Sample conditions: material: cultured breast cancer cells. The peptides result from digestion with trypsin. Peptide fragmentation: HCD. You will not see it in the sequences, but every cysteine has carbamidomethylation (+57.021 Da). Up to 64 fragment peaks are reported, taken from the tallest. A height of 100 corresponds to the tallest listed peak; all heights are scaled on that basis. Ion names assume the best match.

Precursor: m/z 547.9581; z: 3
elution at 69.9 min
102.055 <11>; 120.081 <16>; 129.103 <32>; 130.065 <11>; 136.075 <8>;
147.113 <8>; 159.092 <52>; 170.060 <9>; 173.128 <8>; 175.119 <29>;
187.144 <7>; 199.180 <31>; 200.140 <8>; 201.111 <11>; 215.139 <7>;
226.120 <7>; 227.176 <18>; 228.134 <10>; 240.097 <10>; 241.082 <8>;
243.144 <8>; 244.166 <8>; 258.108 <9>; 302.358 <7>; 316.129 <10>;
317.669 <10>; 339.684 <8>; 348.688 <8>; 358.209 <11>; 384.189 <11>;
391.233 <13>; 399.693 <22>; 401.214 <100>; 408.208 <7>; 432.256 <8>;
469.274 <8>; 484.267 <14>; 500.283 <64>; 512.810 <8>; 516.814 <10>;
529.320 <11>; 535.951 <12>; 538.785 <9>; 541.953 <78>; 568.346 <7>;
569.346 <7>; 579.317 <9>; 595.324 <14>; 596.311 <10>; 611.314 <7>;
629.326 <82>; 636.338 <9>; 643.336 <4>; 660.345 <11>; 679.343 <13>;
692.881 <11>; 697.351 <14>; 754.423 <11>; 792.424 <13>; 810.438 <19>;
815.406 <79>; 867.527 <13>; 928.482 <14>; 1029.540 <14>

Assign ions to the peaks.
102.055 is Imm-E; 159.092 is Imm-W; 175.119 is y1; 187.144 is internal TI-CO; 200.140 is internal LN-CO; 201.111 is y3(2+); 215.139 is internal TI; 228.134 is internal LN; 240.097 is b2-H2O; 241.082 is b2-NH3; 243.144 is internal NK; 258.108 is b2; 316.129 is internal WE; 348.688 is b6-H2O(2+); 384.189 is y3-NH3; 399.693 is y6-NH3(2+); 401.214 is y3; 408.208 is y6(2+); 500.283 is y4; 541.953 is precursor-H2O(3+); 579.317 is y9(2+); 595.324 is b5-H2O; 611.314 is y5-H2O; 629.326 is y5; 636.338 is y10(2+); 692.881 is y11(2+); 697.351 is b6-NH3; 810.438 is b7-NH3; 815.406 is y6; 928.482 is y7; 1029.540 is y8

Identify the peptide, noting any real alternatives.
QELNKTIWEVPER
Probability: 0.99
Other candidates: none found

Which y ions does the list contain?
y1, y3, y4, y5, y6, y7, y8, y9, y10 and y11.

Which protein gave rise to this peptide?
Mitogen-activated protein kinase 14 (MAPK14, Q16539), residues 11 to 23.

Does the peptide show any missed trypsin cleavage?
The peptide has 1, after K5.

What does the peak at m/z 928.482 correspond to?
The ion y7 gives the peak at m/z 928.482; it corresponds to the last 7 residues (IWEVPER), charge 1+.